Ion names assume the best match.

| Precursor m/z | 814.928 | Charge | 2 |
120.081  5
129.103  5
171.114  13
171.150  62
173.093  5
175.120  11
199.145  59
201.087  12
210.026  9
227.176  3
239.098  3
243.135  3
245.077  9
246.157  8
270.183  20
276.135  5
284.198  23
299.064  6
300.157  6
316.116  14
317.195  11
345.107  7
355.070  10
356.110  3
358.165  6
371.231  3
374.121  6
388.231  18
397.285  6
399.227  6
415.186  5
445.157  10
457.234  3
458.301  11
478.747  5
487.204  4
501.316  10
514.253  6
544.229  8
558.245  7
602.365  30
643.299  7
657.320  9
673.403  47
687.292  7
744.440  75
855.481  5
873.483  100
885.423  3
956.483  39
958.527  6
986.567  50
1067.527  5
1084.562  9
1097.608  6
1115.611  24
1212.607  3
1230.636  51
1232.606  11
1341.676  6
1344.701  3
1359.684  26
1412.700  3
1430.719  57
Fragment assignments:
- 175.120: y1 +R
- 246.157: y2 +A
- 317.195: y3 +A
- 388.231: y4 +A
- 501.316: y5 +L
- 602.365: y6 +T
- 673.403: y7 +A
- 744.440: y8 +A
- 873.483: y9 +E
- 986.567: y10 +L
- 1115.611: y11 +E
- 1230.636: y12 +D
- 1359.684: y13 +E
- 1430.719: y14 +A
- 199.145: b2 +VV
- 270.183: b3 +A
- 399.227: b4 +E
- 514.253: b5 +D
- 643.299: b6 +E
- 885.423: b8 +LE
- 855.481: y9-H2O
- 1097.608: y11-H2O
- 1341.676: y13-H2O
- 1412.700: y14-H2O
- 171.150: a2
- 371.231: a4
- 173.093: internal-AT
- 201.087: internal-AE
- 243.135: internal-EL
- 245.077: internal-ED
- 300.157: internal-VAE
- 316.116: internal-AED
- 356.110: internal-EDE-H2O
- 358.165: internal-DEL
- 374.121: internal-EDE
- 415.186: internal-VAED
- 445.157: internal-AEDE
- 487.204: internal-EDEL
Proposed peptide: VVAEDELEAATLAAAR - 0.99
PTMs: none; Molecular formula: C69H117N19O26; Bond coverage: 14 of 15; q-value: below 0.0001; Neutral mass: 1627.841 Da; Residues the ladder does not order: none
Looks chimeric with: AVLIFQPAEEGLGGAR [z=2] - b2 171.114, b3 284.198, b4 397.285, y10 956.483, y13 1344.701

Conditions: Protease for the digest: trypsin. Analysis was carried out on Q Exactive.